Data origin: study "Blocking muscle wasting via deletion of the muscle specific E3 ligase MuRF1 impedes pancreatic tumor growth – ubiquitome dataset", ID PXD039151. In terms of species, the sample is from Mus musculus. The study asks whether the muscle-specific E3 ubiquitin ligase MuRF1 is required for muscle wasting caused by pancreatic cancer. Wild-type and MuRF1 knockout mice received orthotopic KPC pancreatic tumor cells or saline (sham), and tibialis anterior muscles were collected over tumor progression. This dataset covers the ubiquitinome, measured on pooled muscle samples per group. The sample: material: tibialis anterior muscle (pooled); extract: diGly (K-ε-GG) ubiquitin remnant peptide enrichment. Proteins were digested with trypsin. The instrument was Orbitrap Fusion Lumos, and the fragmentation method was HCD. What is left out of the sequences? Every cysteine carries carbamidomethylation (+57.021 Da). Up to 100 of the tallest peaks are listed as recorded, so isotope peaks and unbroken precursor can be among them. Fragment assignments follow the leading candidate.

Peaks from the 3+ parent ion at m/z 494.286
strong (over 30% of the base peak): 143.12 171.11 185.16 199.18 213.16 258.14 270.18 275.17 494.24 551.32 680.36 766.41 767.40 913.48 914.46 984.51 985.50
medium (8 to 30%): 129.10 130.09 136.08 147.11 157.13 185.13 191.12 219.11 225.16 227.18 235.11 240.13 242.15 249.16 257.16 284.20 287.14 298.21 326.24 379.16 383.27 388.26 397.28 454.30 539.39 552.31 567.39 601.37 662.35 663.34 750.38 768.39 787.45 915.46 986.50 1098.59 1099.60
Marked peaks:
y1-H2O	129.10
y1-NH3	130.09
imm. Y	136.08
a2	143.12
y1	147.11
int. IA-CO	157.13
b2	171.11
int. IA	185.13
int. LV-CO	185.16
int. AF-CO	191.12
int. LI-CO	199.18
int. LV	213.16
int. AF	219.11
int. LI	227.18
int. FS	235.11
int. LQ	242.15
y2-H2O	257.16
y2-NH3	258.14
b3	270.18
y2	275.17
int. LIA	298.21
int. LVL	326.24
b4	383.27
y3	388.26
int. VLIA	397.28
a6	539.39
y4	551.32
b6	567.39
y5-NH3	663.34
y5	680.36
y6	767.40
y6 isotope	768.39
y7	914.46
y7 isotope	915.46
y8	985.50
y8 isotope	986.50
y9	1098.59
y9 isotope	1099.60
Rank 1: GLVLIAFSQ[Deamidated]YLQK [0.98]
Calculated monoisotopic mass: 1479.8337 Da
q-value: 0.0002
From protein: Albumin (Alb, P07724)
Protein's organism: Mus musculus
Neutral mass: 1479.836 Da
Order not fixed by the main ion series: G1-L2